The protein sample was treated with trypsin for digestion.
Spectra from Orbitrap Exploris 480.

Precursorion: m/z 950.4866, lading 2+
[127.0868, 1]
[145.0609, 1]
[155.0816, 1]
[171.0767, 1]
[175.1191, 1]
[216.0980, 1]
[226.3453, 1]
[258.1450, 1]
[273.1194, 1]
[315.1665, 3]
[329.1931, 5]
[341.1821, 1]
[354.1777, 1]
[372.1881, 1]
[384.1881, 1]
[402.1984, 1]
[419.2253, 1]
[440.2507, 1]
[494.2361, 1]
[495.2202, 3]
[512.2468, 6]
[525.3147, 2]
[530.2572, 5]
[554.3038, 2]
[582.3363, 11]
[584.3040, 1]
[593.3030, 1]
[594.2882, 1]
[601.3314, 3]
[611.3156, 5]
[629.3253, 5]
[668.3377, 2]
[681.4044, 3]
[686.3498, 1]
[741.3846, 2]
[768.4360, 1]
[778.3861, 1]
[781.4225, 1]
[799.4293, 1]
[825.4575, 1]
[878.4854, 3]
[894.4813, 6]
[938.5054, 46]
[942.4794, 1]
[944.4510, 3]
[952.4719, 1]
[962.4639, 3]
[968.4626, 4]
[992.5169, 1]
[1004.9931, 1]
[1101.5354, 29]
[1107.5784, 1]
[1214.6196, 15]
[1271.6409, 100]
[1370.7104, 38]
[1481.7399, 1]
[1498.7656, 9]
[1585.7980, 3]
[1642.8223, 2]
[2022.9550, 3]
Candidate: no peptide assigned
Neutral mass: 1898.959 Da